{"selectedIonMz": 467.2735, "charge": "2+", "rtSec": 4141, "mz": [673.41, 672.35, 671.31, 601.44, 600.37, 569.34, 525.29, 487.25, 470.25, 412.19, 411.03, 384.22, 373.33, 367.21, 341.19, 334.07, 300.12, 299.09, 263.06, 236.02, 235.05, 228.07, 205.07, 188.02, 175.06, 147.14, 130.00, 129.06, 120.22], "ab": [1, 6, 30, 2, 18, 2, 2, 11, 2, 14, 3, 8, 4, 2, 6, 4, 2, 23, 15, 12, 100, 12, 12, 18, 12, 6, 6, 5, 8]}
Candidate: DFAINIIK (firm)
PTMs: none
Chemical formula: C44H72N10O12
Monoisotopic mass: 932.5331 Da
Mass error: -0.7 ppm
Explained intensity: 63%
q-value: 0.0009
Measured neutral mass: 932.532 Da
Stretches of unproven order: D1-F2
Matched peaks: 147.14 y1 | 373.33 y3 | 487.25 y4 | 600.37 y5 | 671.31 y6 | 263.06 b2 | 334.07 b3 | 129.06 y1-H2O | 130.00 y1-NH3 | 470.25 y4-NH3 | 235.05 a2 | 120.22 imm. F | 601.44 y5 isotope | 672.35 y6 isotope

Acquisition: Species sampled: Xenopus laevis. Conditions of this sample: material: egg extract; extract: biotinylated H3.3 N-terminal tail peptide pull-down, streptavidin beads. Digestion enzyme: trypsin. These are HCD spectra acquired on Orbitrap Fusion. The fragment scans are low resolution (about ±0.5 m/z).